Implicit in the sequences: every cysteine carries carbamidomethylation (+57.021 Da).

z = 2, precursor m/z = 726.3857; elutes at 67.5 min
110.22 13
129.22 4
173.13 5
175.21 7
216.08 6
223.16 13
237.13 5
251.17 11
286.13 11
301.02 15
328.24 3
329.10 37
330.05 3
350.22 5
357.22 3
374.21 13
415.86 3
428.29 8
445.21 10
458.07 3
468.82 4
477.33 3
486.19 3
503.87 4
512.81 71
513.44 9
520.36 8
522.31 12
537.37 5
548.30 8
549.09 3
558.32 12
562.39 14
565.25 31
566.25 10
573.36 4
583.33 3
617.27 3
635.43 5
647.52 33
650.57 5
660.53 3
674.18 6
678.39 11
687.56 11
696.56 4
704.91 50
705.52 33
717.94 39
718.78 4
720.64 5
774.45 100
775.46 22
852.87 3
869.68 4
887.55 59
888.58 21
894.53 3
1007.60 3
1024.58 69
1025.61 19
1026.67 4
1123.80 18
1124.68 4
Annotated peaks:
175.21  y1
374.21  y3
445.21  y4
558.32  y5
687.56  y6
774.45  y7
887.55  y8
1024.58  y9
512.81  y9^2
1123.80  y10
562.39  y10^2
647.52  y12^2
216.08  b2
329.10  b3
565.25  b5
678.39  b6
894.53  b8
286.13  y2-NH3
357.22  y3-NH3
548.30  b5-NH3
537.37  a5
428.29  b4 or y4-NH3
110.22  H immonium
566.25  b5+i
775.46  y7+i
888.58  y8+i
1025.61  y9+i
1124.68  y10+i
Sequence: [+43.0058]-DGLVHISELAAQR - 80%
Measured neutral mass: 1450.757 Da

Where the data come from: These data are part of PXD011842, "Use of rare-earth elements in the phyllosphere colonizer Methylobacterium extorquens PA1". The sample under study is from Methylorubrum extorquens PA1. Proteolysis: trypsin. The peptide ions were fragmented by HCD; the mass spectrometer was Orbitrap Fusion. Fragments were measured at unit resolution, so match them within 0.5 m/z.